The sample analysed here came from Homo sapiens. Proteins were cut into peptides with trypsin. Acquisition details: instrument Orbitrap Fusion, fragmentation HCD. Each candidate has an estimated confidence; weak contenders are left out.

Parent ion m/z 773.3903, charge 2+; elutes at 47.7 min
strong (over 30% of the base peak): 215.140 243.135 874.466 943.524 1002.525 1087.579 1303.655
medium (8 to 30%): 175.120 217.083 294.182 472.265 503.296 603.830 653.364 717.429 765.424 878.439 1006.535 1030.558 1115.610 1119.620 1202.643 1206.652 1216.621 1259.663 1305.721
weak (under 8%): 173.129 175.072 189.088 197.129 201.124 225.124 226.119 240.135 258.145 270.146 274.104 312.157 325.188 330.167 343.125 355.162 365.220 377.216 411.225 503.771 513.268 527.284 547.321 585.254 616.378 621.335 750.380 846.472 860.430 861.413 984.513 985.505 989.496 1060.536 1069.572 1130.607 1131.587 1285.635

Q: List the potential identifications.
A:
  LESEGSPETLTNLR, confident

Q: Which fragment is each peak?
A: 943.524 y8, 243.135 b2, 215.140 a2, 1087.579 y10, 1303.655 y12, 1030.558 y9, 717.429 y6, 175.120 y1, 217.083 internal ES, 1216.621 y11, 472.265 y8++, 503.296 y4, 330.167 b3, 616.378 y5, 274.104 internal SEG, 846.472 y7, 312.157 b3-H2O, 189.088 internal ES-CO, 1285.635 y12-H2O, 585.254 b6-H2O, 1069.572 y10-H2O, 225.124 b2-H2O

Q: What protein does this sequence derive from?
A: Very-long-chain (3R)-3-hydroxyacyl-CoA dehydratase 3 (HACD3, Q9P035), residues 133 to 146.

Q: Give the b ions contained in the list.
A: b2 and b3.

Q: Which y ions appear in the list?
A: y1, y4, y5, y6, y7, y8, y9, y10, y11 and y12.